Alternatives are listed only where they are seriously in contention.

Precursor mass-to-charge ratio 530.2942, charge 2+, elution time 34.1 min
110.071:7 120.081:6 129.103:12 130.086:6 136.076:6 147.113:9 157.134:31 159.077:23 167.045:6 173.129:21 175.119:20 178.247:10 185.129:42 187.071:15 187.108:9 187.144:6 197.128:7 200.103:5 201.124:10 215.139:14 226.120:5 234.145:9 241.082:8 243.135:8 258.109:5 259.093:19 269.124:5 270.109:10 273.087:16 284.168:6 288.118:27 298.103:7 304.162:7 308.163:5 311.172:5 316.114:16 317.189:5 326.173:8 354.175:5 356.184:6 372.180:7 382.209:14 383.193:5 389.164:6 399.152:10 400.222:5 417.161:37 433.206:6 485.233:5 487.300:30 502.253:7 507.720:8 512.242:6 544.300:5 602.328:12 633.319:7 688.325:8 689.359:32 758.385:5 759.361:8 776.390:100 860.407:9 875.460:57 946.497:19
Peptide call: LAVSSDGLAAR (high)
PTMs: none; Monoisotopic mass: 1058.5720 Da; Precursor mass error: +1.7 ppm; Matched intensity: 43%; Order not shown by the fragments: G7-A10
Peaks accounted for: a2 157.134, y1 175.119, b2 185.129, internal VS 187.108, internal VSSD 389.164, y5 487.300, y6 602.328, y7 689.359, y8-H2O 758.385, y8-NH3 759.361, y8 776.390, y9 875.460, y10 946.497

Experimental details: Origin (species): Moorella thermoacetica ATCC 39073. Enzyme used for proteolysis: trypsin. For these measurements the instrument was Orbitrap Fusion Lumos and fragmentation was done by HCD.